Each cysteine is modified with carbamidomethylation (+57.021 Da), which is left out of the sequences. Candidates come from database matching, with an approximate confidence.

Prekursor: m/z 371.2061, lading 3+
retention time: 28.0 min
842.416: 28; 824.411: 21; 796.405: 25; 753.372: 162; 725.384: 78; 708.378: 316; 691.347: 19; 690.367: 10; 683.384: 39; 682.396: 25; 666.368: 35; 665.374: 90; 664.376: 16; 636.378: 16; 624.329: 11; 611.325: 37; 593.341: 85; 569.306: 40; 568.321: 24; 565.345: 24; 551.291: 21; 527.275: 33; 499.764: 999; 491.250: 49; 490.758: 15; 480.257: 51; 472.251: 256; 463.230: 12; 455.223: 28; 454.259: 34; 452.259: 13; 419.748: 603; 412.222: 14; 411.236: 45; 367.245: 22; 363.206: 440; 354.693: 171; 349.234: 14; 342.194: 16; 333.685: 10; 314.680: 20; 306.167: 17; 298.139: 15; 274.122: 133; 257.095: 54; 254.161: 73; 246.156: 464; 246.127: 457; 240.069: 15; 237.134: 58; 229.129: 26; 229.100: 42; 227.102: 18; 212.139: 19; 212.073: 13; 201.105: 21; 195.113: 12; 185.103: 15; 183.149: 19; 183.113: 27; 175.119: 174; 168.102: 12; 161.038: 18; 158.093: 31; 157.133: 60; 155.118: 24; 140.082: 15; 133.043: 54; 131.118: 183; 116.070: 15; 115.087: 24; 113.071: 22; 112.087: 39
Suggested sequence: LCLPRPEAR (prob. 99%)
Formula: C47H82N16O13S | Calculated mass: 1110.5968 Da | Precursor mass error: -0.3 ppm | Bonds covered: 7 of 8 | Residues the ladder does not order: P6-E7
Assigned peaks: 112.087 imm R-NH3, 133.043 imm C(cam), 158.093 y(1)-NH3+, 175.119 y(1)+, 227.102 internal PE, 229.129 y(2)-NH3+, 246.127 a(2)+, 246.156 y(2)+, 254.161 internal PR, 274.122 b(2)+, 298.139 internal PEA, 306.167 y(5)-NH3++, 314.680 y(5)++, 354.693 y(6)-NH3++, 363.206 y(6)++, 367.245 internal LPR, 411.236 y(7)-NH3++, 419.748 y(7)++, 455.223 y(4)-NH3+, 472.251 y(4)+, 480.257 internal PRPE, 490.758 y(8)-H2O++, 491.250 y(8)-NH3++, 499.764 y(8)++, 527.275 internal CLPR, 551.291 internal PRPEA, 611.325 y(5)-NH3+, 708.378 y(6)-NH3+

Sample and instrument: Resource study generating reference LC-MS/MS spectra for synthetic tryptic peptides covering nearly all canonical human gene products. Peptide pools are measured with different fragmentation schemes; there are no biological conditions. Sample details: run type: standard. Fragmented by HCD. Material: synthetic peptides.